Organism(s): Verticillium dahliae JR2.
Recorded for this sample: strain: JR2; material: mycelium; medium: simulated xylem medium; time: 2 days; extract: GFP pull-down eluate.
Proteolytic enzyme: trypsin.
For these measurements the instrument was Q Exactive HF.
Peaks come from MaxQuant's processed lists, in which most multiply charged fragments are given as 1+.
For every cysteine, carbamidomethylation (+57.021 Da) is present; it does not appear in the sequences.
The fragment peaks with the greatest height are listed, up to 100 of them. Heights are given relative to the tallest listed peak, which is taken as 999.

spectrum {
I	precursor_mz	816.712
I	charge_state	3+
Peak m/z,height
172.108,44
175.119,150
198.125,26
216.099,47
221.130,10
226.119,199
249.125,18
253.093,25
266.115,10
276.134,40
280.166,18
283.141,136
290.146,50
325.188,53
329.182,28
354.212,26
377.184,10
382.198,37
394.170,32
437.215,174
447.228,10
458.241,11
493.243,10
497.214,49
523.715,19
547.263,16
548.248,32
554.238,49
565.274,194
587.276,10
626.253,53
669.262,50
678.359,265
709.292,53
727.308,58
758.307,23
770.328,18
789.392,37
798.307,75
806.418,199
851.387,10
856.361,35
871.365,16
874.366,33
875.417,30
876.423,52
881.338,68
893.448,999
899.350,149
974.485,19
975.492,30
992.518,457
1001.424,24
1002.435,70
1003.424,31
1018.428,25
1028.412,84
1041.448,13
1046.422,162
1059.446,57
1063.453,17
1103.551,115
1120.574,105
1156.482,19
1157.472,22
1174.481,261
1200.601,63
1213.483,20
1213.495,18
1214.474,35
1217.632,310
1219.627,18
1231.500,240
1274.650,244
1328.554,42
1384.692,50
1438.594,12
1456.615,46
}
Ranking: {"GDPFHDETFQGPQVSQLQFDR": "very strong, 99%"}
Modifications: none; Molecular formula: C108H154N30O36; Calculated monoisotopic mass: 2447.1142 Da; Intensity explained: 89%; Bond coverage: 16 of 20; From protein: Aldehyde dehydrogenase (BJF96_g7982, A0A2J8BVM0); Termini: one end was not made by the enzyme
Assigned peaks: 893.448 y7 | 992.518 y8 | 1217.632 y10 | 678.359 y5 | 1174.481 b10 | 1274.650 y11 | 1231.500 b11 | 226.119 int(PQ) | 806.418 y6 | 565.274 y4 | 437.215 y3 | 1046.422 b9 | 175.119 y1 | 899.350 b8 | 283.141 y4^2 | 1103.551 y9-NH3 | 1120.574 y9 | 1028.412 b9-H2O | 798.307 b7 | 881.338 b8-H2O | 1200.601 y10-NH3 | 727.308 int(PFHDET) | 325.188 int(PQV) | 626.253 int(PFHDE) | 876.423 y7-NH3 | 1384.692 y12-H2O | 669.262 b6 | 290.146 y2 | 554.238 b5 | 497.214 int(DPFH) | 216.099 int(SQ) | 1456.615 b13 | 1328.554 b12 | 276.134 int(FQ) | 789.392 y6-NH3 | 1214.474 b11-NH3 | 548.248 y4-NH3 | 975.492 y8-NH3 | 329.182 int(SQL) | 198.125 int(PQ-CO) | 253.093 int(HD) | 1018.428 a9 | 523.715 b9^2 | 249.125 int(TF) | 1213.495 b11-H2O | 547.263 y4-H2O | 871.365 a8 | 1438.594 b13-H2O | 377.184 int(TFQ) | 447.228 y7^2 | 221.130 int(TF-CO)